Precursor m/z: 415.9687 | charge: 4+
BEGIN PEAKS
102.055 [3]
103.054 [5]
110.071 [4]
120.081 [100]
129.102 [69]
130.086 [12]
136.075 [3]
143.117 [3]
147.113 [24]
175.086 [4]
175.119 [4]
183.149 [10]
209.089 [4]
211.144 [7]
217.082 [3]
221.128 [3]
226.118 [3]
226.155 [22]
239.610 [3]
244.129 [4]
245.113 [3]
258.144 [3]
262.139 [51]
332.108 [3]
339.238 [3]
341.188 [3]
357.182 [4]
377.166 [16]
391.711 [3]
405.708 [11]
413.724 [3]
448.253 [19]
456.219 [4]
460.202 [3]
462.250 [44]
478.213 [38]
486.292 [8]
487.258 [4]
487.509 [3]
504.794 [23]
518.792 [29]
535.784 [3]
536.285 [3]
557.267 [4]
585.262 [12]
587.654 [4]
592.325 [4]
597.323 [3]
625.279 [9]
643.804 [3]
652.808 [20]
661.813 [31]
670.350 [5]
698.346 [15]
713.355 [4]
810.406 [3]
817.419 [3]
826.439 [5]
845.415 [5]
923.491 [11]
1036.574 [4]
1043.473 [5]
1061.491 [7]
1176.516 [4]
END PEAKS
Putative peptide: LPKPSRDELFTDDK 99%
Calculated monoisotopic mass: 1659.8468 Da; Mass error: -0.7 ppm; Share of listed intensity explained: 76%; Bonds covered: 8 of 13; Protein match: Carnitine O-palmitoyltransferase 2, mitochondrial (CPT2, P23786); Position in protein: 226-239; Species: Homo sapiens; Precursor neutral mass: 1659.846 Da; Order not shown by the fragments: L1-P2, P4-E8
Peak identities: imm. E = 102.06, imm. F = 120.08, y1-H2O = 129.10, y1-NH3 = 130.09, y1 = 147.11, a2 = 183.15, b2 = 211.14, int. TD = 217.08, int. PK = 226.16, y4^2 = 239.61, y2-H2O = 244.13, y2-NH3 = 245.11, y2 = 262.14, int. TDD = 332.11, b3 = 339.24, y3 = 377.17, int. PSRD = 456.22, y4-H2O = 460.20, b8^2 = 462.25, y4 = 478.21, b9^2 = 518.79, int. PSRDE = 585.26, b10^2 = 592.33, y5 = 625.28, y11-H2O^2 = 652.81, y11^2 = 661.81, int. PSRDEL = 698.35, b8 = 923.49, b9 = 1036.57

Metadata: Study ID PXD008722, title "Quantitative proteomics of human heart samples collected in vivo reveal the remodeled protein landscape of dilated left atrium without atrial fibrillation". Sample: Homo sapiens. Experimental condition: material: right atrium biopsy; clinical group: mitral valve regurgitation; fraction: 2. Proteins were cut into peptides with trypsin. Acquisition details: instrument Q Exactive, fragmentation HCD.